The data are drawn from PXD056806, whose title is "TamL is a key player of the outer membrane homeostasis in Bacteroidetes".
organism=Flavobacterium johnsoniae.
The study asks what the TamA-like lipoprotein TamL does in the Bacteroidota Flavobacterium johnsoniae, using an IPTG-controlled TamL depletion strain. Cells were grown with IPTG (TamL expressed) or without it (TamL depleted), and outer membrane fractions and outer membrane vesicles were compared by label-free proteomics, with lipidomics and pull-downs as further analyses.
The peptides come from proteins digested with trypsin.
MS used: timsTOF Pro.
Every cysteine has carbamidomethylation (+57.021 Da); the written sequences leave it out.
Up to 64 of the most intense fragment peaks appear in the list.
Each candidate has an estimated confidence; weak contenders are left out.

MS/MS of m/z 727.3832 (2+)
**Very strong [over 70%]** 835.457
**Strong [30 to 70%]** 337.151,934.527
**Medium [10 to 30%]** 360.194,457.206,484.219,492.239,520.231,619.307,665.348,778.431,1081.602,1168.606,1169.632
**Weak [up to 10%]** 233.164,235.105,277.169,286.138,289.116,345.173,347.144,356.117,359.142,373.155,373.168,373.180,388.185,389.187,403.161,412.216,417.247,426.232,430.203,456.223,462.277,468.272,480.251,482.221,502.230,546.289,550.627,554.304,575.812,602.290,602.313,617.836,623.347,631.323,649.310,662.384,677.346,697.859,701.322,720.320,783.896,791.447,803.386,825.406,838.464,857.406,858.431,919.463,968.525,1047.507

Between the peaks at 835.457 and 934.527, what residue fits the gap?
Observed difference: 99.070. Matching residue: valine (V). Residue mass: 99.068.

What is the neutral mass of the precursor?
First m/z − 1.00728, then × 2: 1452.752 Da.

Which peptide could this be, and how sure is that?
EGVSFVGLEEIFK
Conf.: 0.99
Alternative assignments: -

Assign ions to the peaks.
- 235.105: internal-SF
- 286.138: b3
- 345.173: a4
- 373.168: b4
- 417.247: internal-FVGL
- 492.239: a5
- 502.230: b5-H2O
- 520.231: b5
- 575.812: y10-H2O 2+
- 619.307: b6
- 665.348: y5
- 778.431: y6
- 835.457: y7
- 934.527: y8
- 1047.507: b10
- 1081.602: y9
- 1168.606: y10

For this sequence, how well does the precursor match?
The deviation from the calculated m/z of 727.3823 is +1.2 ppm.

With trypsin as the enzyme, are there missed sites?
It has none.

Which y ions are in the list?
y5, y6, y7, y8, y9 and y10.

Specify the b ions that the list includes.
b3, b4, b5, b6 and b10.